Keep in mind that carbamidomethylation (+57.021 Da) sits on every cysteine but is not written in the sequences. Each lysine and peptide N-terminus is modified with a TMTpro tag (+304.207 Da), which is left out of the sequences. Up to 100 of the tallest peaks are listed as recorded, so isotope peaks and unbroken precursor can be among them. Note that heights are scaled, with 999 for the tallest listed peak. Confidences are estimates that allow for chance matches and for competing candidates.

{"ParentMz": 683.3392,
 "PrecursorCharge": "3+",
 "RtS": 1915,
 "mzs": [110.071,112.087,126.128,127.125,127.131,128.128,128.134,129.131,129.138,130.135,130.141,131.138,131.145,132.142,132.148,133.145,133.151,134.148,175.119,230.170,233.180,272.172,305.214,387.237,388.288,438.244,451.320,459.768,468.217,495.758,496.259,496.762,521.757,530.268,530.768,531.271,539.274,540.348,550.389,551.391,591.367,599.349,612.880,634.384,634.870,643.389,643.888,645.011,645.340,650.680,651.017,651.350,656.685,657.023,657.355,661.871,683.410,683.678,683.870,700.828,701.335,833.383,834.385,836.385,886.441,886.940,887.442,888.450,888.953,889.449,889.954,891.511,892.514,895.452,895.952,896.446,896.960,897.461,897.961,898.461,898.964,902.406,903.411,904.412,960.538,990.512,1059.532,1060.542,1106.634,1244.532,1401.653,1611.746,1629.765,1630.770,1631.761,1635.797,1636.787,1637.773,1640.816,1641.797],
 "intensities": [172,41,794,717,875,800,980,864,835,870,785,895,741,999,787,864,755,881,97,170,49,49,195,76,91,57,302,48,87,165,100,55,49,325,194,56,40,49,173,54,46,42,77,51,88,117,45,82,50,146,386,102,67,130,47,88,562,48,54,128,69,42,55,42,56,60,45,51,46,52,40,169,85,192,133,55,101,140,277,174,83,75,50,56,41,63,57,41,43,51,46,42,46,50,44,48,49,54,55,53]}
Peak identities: 451.320 is y(1) | 550.389 is y(2) | 891.511 is y(5) | 438.244 is b(4)++ | 990.512 is b(5) | 495.758 is b(5)++ | 960.538 is y(6)-H3PO4 | 1059.532 is b(6)-H3PO4 | 530.268 is b(6)-H3PO4++ | 700.828 is b(9)-H3PO4++ | 650.680 is parent-H3PO4+++ | 110.071 is immonium H | 112.087 is immonium R-NH3 | 305.214 is tag ion | 126.128 is tag reporter | 127.125 is tag reporter | 127.131 is tag reporter | 128.128 is tag reporter | 128.134 is tag reporter | 129.131 is tag reporter | 129.138 is tag reporter | 130.135 is tag reporter | 130.141 is tag reporter | 131.138 is tag reporter | 131.145 is tag reporter | 132.142 is tag reporter | 132.148 is tag reporter | 133.145 is tag reporter | 133.151 is tag reporter | 134.148 is tag reporter | 496.259 is b(5)++ 13C | 496.762 is b(5)++ 13C2 | 530.768 is b(6)-H3PO4++ 13C | 531.271 is b(6)-H3PO4++ 13C2 | 551.391 is y(2) 13C | 701.335 is b(9)-H3PO4++ 13C | 892.514 is y(5) 13C | 1060.542 is b(6)-H3PO4 13C
Proposed sequence: YNRHDS(ph)PEDVK [99%]
Precursor mass error: -3.1 ppm
Matched intensity: 75%
Bonds covered: 5 of 10
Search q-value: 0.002
Order not fixed by the main ion series: Y1-H4, P7-D9

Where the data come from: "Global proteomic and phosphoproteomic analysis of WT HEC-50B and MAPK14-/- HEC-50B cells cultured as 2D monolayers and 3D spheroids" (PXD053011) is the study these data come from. The biological source of the sample is Homo sapiens. Conditions of this sample: strain: HEC-50B; material: cells; time: 12 days culture; extract: phosphopeptides (Fe-NTA enrichment); mixed conditions: wild type and MAPK14 knockout, 2D monolayer and 3D spheroid; fraction: 4. Protein digestion was performed with trypsin. The mass spectrometer used was Orbitrap Exploris 480, with HCD as the fragmentation method.